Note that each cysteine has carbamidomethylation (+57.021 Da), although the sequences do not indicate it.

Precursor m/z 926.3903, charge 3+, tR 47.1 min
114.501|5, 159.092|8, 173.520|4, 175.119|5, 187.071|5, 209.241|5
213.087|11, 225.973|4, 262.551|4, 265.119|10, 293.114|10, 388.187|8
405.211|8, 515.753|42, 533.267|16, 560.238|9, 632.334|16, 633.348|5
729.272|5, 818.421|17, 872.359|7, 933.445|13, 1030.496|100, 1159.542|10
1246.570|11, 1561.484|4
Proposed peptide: EYIGDMYTQEDGESEPDWVQTER
Est. probability: 99%
Molecular formula: C118H169N29O47S | Theoretical neutral mass: 2776.1446 Da | Precursor error: +1.6 ppm | Matched intensity: 90% | Backbone bonds with an ion: 11 of 22 | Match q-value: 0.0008 | Measured neutral mass: 2776.149 Da | Termini: one end was not made by the enzyme | Stretches of unproven order: E1-Y2, I3-Y7, T8-E13, T21-E22
Ions assigned: 159.092 (imm. W); 175.119 (y1+); 187.071 (internal GE); 213.087 (internal PD); 265.119 (a2+); 293.114 (b2+); 388.187 (b3-H2O+); 405.211 (y3+); 515.753 (y8++); 533.267 (y4+); 560.238 (b5-H2O+); 632.334 (y5+); 818.421 (y6+); 872.359 (b7+); 933.445 (y7+); 1030.496 (y8+); 1159.542 (y9+); 1246.570 (y10+)

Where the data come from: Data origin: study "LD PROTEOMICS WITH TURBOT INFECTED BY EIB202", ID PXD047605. This sample is of Scophthalmus maximus origin. Sample details: material: liver lipid droplets; time: 48 hours post-injection; treatment: PBS injection (control). Digestion: trypsin. Data were collected with HCD fragmentation on Q Exactive HF.